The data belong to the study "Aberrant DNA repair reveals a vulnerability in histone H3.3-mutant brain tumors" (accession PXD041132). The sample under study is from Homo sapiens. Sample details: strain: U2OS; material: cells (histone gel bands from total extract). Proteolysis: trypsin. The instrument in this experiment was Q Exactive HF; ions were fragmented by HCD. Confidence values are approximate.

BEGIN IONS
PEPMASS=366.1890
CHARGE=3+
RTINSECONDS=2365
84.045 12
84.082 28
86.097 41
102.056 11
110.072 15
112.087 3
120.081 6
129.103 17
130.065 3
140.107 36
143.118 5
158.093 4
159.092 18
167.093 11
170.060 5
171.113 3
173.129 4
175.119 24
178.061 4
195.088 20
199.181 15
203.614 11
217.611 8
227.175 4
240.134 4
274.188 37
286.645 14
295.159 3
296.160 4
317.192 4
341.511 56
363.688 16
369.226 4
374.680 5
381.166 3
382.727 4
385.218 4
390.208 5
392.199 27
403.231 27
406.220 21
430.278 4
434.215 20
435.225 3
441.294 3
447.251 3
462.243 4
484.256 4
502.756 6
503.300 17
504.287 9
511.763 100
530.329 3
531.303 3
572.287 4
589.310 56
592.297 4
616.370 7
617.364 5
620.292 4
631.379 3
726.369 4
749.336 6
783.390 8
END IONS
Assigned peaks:
175.119 y1
274.188 y2
403.231 y3
589.310 y4
295.159 y4++
726.369 y5
363.688 y5++
783.390 y6
392.199 y6++
484.256 y7++
158.093 y1-NH3
385.218 y3-H2O
572.287 y4-NH3
286.645 y4-NH3++
296.160 b2-H2O
102.056 a1
381.166 internal-GHW
84.045 imm(E-H2O)
110.072 imm(H)
112.087 imm(R-NH3)
159.092 imm(W)
Likeliest peptide: EK(prop)GHWEVR (confidence 90%)
Bond coverage: 7 of 7 | From protein: Pre-mRNA-splicing factor ISY1 homolog (ISY1, Q9ULR0) | Protein's organism: Homo sapiens | Neutral mass: 1095.545 Da | Residues whose order the peaks leave open: none